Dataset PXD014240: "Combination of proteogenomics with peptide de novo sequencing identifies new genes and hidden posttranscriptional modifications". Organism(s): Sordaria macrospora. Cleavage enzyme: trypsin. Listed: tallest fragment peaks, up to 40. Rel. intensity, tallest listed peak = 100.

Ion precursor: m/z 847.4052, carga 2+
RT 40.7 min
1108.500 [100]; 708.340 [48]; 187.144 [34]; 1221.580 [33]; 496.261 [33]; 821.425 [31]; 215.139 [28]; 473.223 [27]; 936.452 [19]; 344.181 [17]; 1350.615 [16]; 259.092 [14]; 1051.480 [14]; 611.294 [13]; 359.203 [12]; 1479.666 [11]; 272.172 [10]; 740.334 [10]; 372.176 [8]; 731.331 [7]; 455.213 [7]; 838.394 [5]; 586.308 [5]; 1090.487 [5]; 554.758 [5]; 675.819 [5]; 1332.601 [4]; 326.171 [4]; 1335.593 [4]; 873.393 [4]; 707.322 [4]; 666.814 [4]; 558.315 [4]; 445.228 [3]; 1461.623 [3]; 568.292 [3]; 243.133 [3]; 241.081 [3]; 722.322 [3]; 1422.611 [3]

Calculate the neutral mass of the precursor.
It is 1692.796 Da, since (m/z − 1.00728) × 2 gives that value.

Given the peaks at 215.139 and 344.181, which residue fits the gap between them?
Difference 129.042, in line with glutamate (E) (residue mass 129.043).

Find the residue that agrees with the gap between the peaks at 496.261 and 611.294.
Taking the difference yields 115.033, in agreement with aspartate (D), residue mass 115.027.

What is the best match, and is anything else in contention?
1. TLEEIGDDLPDHSPR (prob. 0.99)

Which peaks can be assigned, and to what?
a2 187.14
b2 215.14
int EE-H2O 241.08
int LE 243.13
int EE 259.09
y2 272.17
b3-H2O 326.17
b3 344.18
y3 359.20
int LEE 372.18
a4 445.23
b4-H2O 455.21
b4 473.22
y4 496.26
y10++ 554.76
a5 558.32
b5-H2O 568.29
b5 586.31
y5 611.29
y12-H2O++ 666.81
y12++ 675.82
y6 708.34
y13-H2O++ 731.33
y13++ 740.33
y7 821.43
p-H2O++ 838.39
y8 936.45
y9 1051.48
y10-H2O 1090.49
y10 1108.50
y11 1221.58
b12 1335.59
y12 1350.62
y13 1479.67

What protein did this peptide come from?
ADF-H domain-containing protein (SMACR_09273, A0A8S8ZI40), residues 56 to 70.

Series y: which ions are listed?
y2, y3, y4, y5, y6, y7, y8, y9, y10, y11, y12 and y13.

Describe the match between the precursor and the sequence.
Calculated m/z 847.4050 implies an error of +0.2 ppm.